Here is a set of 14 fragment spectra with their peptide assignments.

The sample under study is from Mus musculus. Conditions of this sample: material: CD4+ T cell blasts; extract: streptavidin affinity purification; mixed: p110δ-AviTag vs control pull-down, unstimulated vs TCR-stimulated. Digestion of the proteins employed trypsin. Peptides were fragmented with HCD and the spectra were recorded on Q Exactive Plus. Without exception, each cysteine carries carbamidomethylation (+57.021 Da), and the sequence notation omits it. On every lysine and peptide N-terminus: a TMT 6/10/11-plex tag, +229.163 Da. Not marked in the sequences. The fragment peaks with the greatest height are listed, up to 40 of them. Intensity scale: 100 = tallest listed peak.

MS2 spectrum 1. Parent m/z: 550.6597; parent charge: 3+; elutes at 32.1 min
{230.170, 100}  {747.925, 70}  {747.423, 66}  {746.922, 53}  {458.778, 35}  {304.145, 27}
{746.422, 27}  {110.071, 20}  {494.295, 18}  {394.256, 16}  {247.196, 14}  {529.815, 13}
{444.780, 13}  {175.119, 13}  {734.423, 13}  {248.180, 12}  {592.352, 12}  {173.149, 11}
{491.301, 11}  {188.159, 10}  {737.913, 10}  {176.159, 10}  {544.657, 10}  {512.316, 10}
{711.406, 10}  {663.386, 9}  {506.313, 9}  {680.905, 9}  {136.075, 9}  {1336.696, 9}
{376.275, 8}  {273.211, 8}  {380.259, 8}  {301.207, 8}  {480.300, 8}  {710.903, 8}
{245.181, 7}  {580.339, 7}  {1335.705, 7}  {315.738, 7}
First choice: AKEEAATKD (prob. 0.99)
Monoisotopic mass: 1648.9604 Da | Protein's organism: Mus musculus | Neutral mass: 1648.957 Da | Stretches of unproven order: K2-E3, K8-D9
Matched peaks:
| m/z | ion |
|---|---|
| 230.170 | whole tag |
| 458.778 | b4(2+) |
| 494.295 | b5(2+) |
| 394.256 | b3(2+) |
| 529.815 | b6(2+) |
| 734.423 | y5 |
| 592.352 | y3 |
| 491.301 | y2 |
| 544.657 | parent-H2O(3+) |
| 663.386 | y4 |
| 273.211 | a1 |
| 301.207 | b1 |
| 580.339 | b7(2+) |

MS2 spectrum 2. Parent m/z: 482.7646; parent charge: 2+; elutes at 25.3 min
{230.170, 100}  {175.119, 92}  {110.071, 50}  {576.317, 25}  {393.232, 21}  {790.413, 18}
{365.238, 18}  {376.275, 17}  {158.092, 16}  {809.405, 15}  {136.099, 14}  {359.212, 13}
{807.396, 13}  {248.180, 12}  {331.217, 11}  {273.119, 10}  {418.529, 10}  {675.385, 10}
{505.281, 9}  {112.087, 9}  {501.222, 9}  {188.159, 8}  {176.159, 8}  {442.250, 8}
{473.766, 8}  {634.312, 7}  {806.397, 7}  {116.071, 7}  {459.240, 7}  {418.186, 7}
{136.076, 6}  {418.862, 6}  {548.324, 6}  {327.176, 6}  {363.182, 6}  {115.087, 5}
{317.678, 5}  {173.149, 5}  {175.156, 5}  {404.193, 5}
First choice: TSSAVDR (prob. 0.98)
Monoisotopic mass: 963.5188 Da | Protein's organism: Mus musculus | Neutral mass: 963.515 Da | Stretches of unproven order: none
Matched peaks:
| m/z | ion |
|---|---|
| 230.170 | whole tag |
| 175.119 | y1 |
| 576.317 | b4 |
| 790.413 | b6 |
| 158.092 | y1-NH3 |
| 331.217 | b1 |
| 273.119 | y2-NH3 |
| 675.385 | b5 |
| 505.281 | b3 |
| 112.087 | imm(R-NH3) |
| 634.312 | y6 |
| 548.324 | a4 |

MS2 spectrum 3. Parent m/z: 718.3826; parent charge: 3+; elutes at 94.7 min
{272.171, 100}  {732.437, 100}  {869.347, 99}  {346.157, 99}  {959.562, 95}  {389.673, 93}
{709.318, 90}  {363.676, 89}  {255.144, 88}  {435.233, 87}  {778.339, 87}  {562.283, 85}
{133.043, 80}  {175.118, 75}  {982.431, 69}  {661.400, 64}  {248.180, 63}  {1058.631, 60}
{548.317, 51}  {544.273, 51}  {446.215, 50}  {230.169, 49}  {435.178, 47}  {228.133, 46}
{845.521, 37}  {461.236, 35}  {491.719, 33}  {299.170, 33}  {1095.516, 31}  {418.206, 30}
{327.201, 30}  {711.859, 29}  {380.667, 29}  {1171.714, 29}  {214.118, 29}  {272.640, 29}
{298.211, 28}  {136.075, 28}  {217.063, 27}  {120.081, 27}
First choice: CATM(+15.99)CLLVNLALLYPR (prob. 0.99)
Monoisotopic mass: 2152.1410 Da | Protein's organism: Mus musculus | Neutral mass: 2152.126 Da | Stretches of unproven order: C1-A2
Matched peaks:
| m/z | ion |
|---|---|
| 272.171 | y2 |
| 732.437 | y6 |
| 869.347 | b5 |
| 959.562 | y8 |
| 709.318 | b4 |
| 255.144 | y2-NH3 |
| 435.233 | y3 |
| 562.283 | b3 |
| 133.043 | imm(C(cam)) |
| 175.118 | y1 |
| 982.431 | b6 |
| 661.400 | y5 |
| 1058.631 | y9 |
| 548.317 | y4 |
| 544.273 | b3-H2O |
| 230.169 | whole tag |
| 228.133 | int. NL |
| 845.521 | y7 |
| 461.236 | b2 |
| 299.170 | int. NLA |
| 1095.516 | b7 |
| 418.206 | y3-NH3 |
| 327.201 | int. LVN |
| 1171.714 | y10 |
| 214.118 | int. VN |
| 298.211 | int. LAL |
| 136.075 | imm(Y) |

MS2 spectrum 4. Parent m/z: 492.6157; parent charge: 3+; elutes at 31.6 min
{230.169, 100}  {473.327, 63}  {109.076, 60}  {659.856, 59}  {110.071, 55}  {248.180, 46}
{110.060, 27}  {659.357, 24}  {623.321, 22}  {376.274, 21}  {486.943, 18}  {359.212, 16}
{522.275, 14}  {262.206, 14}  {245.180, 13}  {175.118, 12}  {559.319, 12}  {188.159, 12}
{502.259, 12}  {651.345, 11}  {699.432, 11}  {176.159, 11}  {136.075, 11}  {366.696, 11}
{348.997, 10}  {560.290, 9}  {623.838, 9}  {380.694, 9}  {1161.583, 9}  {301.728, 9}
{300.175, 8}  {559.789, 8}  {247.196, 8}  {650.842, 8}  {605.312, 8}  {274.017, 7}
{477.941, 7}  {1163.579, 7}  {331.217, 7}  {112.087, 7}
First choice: EYTHSRPK (prob. 0.99)
Monoisotopic mass: 1474.8298 Da | Protein's organism: Mus musculus | Neutral mass: 1474.825 Da | Stretches of unproven order: S5-R6
Matched peaks:
| m/z | ion |
|---|---|
| 230.169 | whole tag |
| 473.327 | y2 |
| 110.071 | imm(H) |
| 623.321 | b3 |
| 376.274 | y1 |
| 486.943 | parent-NH3(3+) |
| 359.212 | b1 |
| 522.275 | b2 |
| 559.319 | y7(2+) |
| 502.259 | b6(2+) |
| 699.432 | y4-NH3 |
| 136.075 | imm(Y) |
| 380.694 | b4(2+) |
| 605.312 | b3-H2O |
| 331.217 | a1 |
| 112.087 | imm(R-NH3) |

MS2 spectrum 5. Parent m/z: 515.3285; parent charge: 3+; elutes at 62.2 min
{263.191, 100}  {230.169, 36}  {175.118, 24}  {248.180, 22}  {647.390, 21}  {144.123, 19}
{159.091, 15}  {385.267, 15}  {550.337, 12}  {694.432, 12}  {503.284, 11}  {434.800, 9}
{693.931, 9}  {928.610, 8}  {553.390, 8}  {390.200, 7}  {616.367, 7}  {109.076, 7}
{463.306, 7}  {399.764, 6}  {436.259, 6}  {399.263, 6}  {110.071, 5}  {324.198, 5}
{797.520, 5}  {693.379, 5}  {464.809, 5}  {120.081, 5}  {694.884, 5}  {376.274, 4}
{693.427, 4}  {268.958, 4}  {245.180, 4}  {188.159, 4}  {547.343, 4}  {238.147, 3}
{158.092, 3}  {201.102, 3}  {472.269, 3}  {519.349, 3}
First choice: CIIPSVIKR (prob. 0.90)
Monoisotopic mass: 1542.9685 Da | Protein's organism: Mus musculus | Neutral mass: 1542.964 Da | Stretches of unproven order: P4-K8
Matched peaks:
| m/z | ion |
|---|---|
| 230.169 | whole tag |
| 175.118 | y1 |
| 503.284 | b2 |
| 928.610 | y6 |
| 390.200 | b1 |
| 616.367 | b3 |
| 464.809 | y6(2+) |
| 158.092 | y1-NH3 |

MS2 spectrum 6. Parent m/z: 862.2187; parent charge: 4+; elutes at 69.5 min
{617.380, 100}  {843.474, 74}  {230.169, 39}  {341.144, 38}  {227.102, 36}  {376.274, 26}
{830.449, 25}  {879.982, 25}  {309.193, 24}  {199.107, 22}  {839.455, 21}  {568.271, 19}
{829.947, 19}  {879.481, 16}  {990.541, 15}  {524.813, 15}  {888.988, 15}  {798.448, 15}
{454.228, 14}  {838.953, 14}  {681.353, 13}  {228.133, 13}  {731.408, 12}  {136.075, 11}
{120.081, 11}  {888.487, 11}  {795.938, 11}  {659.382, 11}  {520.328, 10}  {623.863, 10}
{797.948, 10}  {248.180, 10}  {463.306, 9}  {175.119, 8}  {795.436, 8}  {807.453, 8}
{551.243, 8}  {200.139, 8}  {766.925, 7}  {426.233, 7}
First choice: KAVGSM(+15.99)PTAGSAGSVPENLNLFPEPGSK (prob. 0.99)
Monoisotopic mass: 3444.8531 Da | Protein's organism: Mus musculus | Neutral mass: 3444.846 Da | Stretches of unproven order: K1-M6, P7-T8, G10-S11, P16-L21, P23-E24
Matched peaks:
| m/z | ion |
|---|---|
| 617.380 | y4 |
| 843.474 | y6 |
| 230.169 | whole tag |
| 341.144 | int. PEN |
| 227.102 | int. PE |
| 376.274 | y1 |
| 830.449 | b14-H2O(2+) M+1 |
| 879.982 | b15-NH3(2+) |
| 309.193 | y4(2+) |
| 199.107 | int. PT |
| 839.455 | b14(2+) M+1 |
| 568.271 | int. PENLN |
| 829.947 | b14-H2O(2+) |
| 879.481 | b15-H2O(2+) |
| 990.541 | y7 |
| 524.813 | b6(2+) |
| 888.988 | b15(2+) M+1 |
| 454.228 | int. PENL |
| 838.953 | b14(2+) |
| 681.353 | int. PENLNL |
| 228.133 | int. NL |
| 731.408 | b11(2+) |
| 120.081 | imm(F) |
| 888.487 | b15(2+) |
| 795.938 | b13(2+) M+1 |
| 659.382 | b9(2+) |
| 520.328 | y3 |
| 623.863 | b8(2+) |
| 463.306 | y2 |
| 795.436 | b13(2+) |
| 200.139 | int. NL-CO |
| 766.925 | b12(2+) |

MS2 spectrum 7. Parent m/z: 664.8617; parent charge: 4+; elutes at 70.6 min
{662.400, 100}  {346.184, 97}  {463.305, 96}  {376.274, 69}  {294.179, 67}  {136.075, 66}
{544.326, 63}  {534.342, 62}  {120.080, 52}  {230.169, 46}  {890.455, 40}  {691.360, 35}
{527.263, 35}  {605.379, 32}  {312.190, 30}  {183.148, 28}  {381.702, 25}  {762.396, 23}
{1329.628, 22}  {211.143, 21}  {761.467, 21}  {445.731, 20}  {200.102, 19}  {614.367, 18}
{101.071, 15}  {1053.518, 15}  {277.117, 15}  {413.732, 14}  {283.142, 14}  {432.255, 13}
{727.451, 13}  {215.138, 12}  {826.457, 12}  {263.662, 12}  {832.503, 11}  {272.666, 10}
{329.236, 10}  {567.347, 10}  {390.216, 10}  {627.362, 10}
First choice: VSQM(+15.99)AQYFEPLTLAAVGAASK (prob. 0.99)
Monoisotopic mass: 2655.4348 Da | Protein's organism: Mus musculus | Neutral mass: 2655.418 Da | Stretches of unproven order: S2-Q3, F8-E9, P10-A14
Matched peaks:
| m/z | ion |
|---|---|
| 662.400 | y5 |
| 463.305 | y2 |
| 376.274 | y1 |
| 294.179 | int. PLT-H2O |
| 136.075 | imm(Y) |
| 544.326 | b3 |
| 534.342 | y3 |
| 120.080 | imm(F) |
| 230.169 | whole tag |
| 890.455 | b6 |
| 691.360 | b4 |
| 605.379 | y4 |
| 312.190 | int. PLT |
| 183.148 | int. PL-CO |
| 762.396 | b5 |
| 1329.628 | b9 |
| 211.143 | int. PL |
| 761.467 | y6 |
| 200.102 | int. AQ |
| 101.071 | imm(Q) |
| 1053.518 | b7 |
| 277.117 | int. FE |
| 215.138 | int. LT |
| 826.457 | b6-CH4SO |
| 832.503 | y7 |
| 329.236 | b1 |
| 567.347 | int. PLTLAA |
| 627.362 | b4-CH4SO |

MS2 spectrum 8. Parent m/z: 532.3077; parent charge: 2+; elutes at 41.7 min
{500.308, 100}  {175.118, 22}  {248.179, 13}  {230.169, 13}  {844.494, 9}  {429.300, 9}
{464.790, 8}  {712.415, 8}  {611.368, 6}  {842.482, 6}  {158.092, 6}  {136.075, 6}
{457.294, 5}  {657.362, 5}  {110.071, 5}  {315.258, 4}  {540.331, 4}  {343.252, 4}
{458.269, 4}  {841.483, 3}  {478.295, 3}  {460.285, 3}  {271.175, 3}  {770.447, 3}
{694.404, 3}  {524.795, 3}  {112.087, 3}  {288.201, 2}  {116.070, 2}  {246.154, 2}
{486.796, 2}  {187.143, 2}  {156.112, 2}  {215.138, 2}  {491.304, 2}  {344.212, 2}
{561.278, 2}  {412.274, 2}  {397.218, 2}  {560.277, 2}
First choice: LNM(+15.99)ATLR (prob. 0.99)
Monoisotopic mass: 1062.6059 Da | Protein's organism: Mus musculus | Neutral mass: 1062.601 Da | Stretches of unproven order: A4-T5
Matched peaks:
| m/z | ion |
|---|---|
| 500.308 | parent-CH4SO(2+) |
| 175.118 | y1 |
| 230.169 | whole tag |
| 429.300 | a2 |
| 712.415 | b5-CH4SO |
| 611.368 | b4-CH4SO |
| 158.092 | y1-NH3 |
| 457.294 | b2 |
| 657.362 | y6-CH4SO |
| 315.258 | a1 |
| 540.331 | b3-CH4SO |
| 343.252 | b1 |
| 460.285 | y4 |
| 271.175 | y2-NH3 |
| 112.087 | imm(R-NH3) |
| 288.201 | y2 |

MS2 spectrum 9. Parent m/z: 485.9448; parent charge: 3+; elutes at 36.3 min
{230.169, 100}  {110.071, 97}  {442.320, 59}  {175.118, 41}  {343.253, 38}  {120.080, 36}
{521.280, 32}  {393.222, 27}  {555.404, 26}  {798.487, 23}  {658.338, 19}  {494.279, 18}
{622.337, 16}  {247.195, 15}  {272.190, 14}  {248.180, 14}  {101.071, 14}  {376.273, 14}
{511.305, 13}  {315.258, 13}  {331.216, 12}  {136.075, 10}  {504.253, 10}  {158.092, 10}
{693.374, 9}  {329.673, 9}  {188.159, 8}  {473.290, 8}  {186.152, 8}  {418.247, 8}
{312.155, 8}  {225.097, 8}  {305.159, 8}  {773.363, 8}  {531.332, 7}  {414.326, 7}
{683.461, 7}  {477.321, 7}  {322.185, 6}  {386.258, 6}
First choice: LVLQDHQAFR (prob. 0.99)
Monoisotopic mass: 1454.8197 Da | Neutral mass: 1454.813 Da | Stretches of unproven order: none
Matched peaks:
| m/z | ion |
|---|---|
| 230.169 | whole tag |
| 110.071 | imm(H) |
| 442.320 | b2 |
| 175.118 | y1 |
| 343.253 | b1 |
| 120.080 | imm(F) |
| 521.280 | y4 |
| 393.222 | y3 |
| 555.404 | b3 |
| 798.487 | b5 |
| 658.338 | y5 |
| 101.071 | imm(Q) |
| 315.258 | a1 |
| 504.253 | y4-NH3 |
| 158.092 | y1-NH3 |
| 329.673 | y5(2+) |
| 305.159 | y2-NH3 |
| 773.363 | y6 |
| 414.326 | a2 |
| 683.461 | b4 |
| 322.185 | y2 |

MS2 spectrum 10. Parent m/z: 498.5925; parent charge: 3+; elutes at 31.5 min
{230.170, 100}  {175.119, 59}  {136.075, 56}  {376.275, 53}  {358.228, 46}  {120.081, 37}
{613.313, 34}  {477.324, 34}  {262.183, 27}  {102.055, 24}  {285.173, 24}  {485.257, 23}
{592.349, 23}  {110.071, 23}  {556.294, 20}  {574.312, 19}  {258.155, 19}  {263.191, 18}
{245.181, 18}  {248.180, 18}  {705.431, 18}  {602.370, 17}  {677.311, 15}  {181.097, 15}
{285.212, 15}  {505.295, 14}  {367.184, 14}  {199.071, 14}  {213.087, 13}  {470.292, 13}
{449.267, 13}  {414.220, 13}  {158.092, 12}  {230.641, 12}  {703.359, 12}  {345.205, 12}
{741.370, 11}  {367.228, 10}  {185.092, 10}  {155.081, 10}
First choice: M(+15.99)ANDAGPDTK (prob. 0.90)
Monoisotopic mass: 1492.7597 Da | Protein's organism: Mus musculus | Neutral mass: 1492.756 Da | Stretches of unproven order: M1-D4, A5-G6
Matched peaks:
| m/z | ion |
|---|---|
| 230.170 | whole tag |
| 376.275 | y1 |
| 613.313 | b4-CH4SO |
| 477.324 | y2 |
| 592.349 | y3 |
| 677.311 | b4 |
| 345.205 | y4(2+) |
| 741.370 | b6-CH4SO |

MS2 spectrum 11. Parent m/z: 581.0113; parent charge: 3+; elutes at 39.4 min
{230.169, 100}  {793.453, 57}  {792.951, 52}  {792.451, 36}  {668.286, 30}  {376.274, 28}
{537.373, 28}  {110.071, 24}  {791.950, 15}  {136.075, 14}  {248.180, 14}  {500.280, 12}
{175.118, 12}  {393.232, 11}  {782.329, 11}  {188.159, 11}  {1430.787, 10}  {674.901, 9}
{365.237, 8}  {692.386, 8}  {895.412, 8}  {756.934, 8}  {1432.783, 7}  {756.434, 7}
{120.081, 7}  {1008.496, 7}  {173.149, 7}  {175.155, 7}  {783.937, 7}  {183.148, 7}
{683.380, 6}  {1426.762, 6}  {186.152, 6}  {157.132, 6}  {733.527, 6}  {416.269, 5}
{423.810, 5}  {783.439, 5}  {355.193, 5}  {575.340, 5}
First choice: YCDNLLKK (prob. 0.99)
Monoisotopic mass: 1740.0213 Da | Protein's organism: Mus musculus | Neutral mass: 1740.012 Da | Stretches of unproven order: C2-D3
Matched peaks:
| m/z | ion |
|---|---|
| 230.169 | whole tag |
| 668.286 | b3 |
| 376.274 | y1 |
| 537.373 | y5(2+) |
| 136.075 | imm(Y) |
| 393.232 | b1 |
| 782.329 | b4 |
| 674.901 | y7(2+) |
| 365.237 | a1 |
| 895.412 | b5 |
| 1008.496 | b6 |
| 683.380 | b7(2+) |
| 733.527 | y2 |
| 423.810 | y3(2+) |
| 575.340 | parent-NH3(3+) |

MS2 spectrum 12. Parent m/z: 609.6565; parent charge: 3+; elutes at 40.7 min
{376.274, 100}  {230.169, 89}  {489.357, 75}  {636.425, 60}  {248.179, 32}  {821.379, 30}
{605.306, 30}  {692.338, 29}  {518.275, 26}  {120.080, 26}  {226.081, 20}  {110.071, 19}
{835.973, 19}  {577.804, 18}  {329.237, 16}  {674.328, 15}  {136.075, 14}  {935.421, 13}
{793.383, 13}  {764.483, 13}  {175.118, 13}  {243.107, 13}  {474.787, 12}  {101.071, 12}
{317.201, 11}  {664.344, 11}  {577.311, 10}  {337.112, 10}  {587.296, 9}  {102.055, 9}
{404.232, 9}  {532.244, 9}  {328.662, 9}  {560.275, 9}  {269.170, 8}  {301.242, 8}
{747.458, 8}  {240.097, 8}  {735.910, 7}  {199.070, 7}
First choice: SSNSSENQQFLK (prob. 0.99)
Monoisotopic mass: 1825.9576 Da | Protein's organism: Mus musculus | Neutral mass: 1825.948 Da | Stretches of unproven order: none
Matched peaks:
| m/z | ion |
|---|---|
| 376.274 | y1 |
| 230.169 | whole tag |
| 489.357 | y2 |
| 636.425 | y3 |
| 821.379 | b6 |
| 605.306 | b4 |
| 692.338 | b5 |
| 518.275 | b3 |
| 120.080 | imm(F) |
| 674.328 | b5-H2O |
| 935.421 | b7 |
| 793.383 | a6 |
| 764.483 | y4 |
| 243.107 | int. NQ |
| 101.071 | imm(Q) |
| 317.201 | b1 |
| 664.344 | a5 |
| 577.311 | a4 |
| 587.296 | b4-H2O |
| 102.055 | imm(E) |
| 404.232 | b2 |
| 747.458 | y4-NH3 |

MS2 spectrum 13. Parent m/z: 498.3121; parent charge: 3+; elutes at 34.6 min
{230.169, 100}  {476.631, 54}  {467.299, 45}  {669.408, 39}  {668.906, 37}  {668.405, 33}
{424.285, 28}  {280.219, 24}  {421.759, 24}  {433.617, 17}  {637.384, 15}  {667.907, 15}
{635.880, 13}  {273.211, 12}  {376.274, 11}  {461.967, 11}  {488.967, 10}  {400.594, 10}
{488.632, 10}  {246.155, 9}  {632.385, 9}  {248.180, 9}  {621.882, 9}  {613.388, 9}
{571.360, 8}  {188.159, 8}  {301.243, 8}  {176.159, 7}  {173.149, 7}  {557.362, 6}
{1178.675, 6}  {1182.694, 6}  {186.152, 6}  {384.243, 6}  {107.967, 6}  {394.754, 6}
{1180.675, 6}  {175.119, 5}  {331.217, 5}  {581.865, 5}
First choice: TAQTEKK (prob. 0.90)
Monoisotopic mass: 1491.9229 Da | Protein's organism: Mus musculus | Neutral mass: 1491.914 Da | Stretches of unproven order: A2-K6
Matched peaks:
| m/z | ion |
|---|---|
| 230.169 | whole tag |
| 376.274 | y1 |
| 384.243 | b2-H2O |
| 331.217 | b1 |
| 581.865 | y6(2+) |

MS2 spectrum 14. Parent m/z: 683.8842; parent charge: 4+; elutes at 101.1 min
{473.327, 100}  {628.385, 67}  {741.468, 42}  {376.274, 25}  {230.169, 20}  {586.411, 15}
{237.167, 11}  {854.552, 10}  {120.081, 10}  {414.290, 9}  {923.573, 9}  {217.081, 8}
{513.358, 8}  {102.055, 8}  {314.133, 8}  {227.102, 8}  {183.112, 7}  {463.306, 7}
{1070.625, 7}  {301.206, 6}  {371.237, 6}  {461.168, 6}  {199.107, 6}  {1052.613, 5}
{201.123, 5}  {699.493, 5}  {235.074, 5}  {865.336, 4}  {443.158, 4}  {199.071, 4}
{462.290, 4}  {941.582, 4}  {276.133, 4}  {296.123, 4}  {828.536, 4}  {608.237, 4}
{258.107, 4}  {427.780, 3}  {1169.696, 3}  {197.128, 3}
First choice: ALVDILSEVPESM(+15.99)FQEILPK (prob. 0.99)
Monoisotopic mass: 2731.5124 Da | Protein's organism: Mus musculus | Neutral mass: 2731.508 Da | Stretches of unproven order: P10-Q15
Matched peaks:
| m/z | ion |
|---|---|
| 473.327 | y2 |
| 628.385 | b4 |
| 741.468 | b5 |
| 376.274 | y1 |
| 230.169 | whole tag |
| 586.411 | y3 |
| 237.167 | y2(2+) |
| 854.552 | b6 |
| 120.081 | imm(F) |
| 414.290 | b2 |
| 923.573 | b7-H2O |
| 217.081 | int. SE |
| 513.358 | b3 |
| 102.055 | imm(E) |
| 314.133 | int. PES |
| 227.102 | int. PE |
| 183.112 | int. LS-H2O |
| 1070.625 | b8 |
| 301.206 | b1 |
| 461.168 | int. PESM(+15.99) |
| 199.107 | int. PE-CO |
| 1052.613 | b8-H2O |
| 201.123 | int. LS |
| 699.493 | y4 |
| 235.074 | int. SM(+15.99) |
| 199.071 | int. SE-H2O |
| 941.582 | b7 |
| 276.133 | int. FQ |
| 296.123 | int. PES-H2O |
| 828.536 | y5 |
| 608.237 | int. PESM(+15.99)F |
| 258.107 | int. QE |
| 1169.696 | b9 |
| 197.128 | int. VP |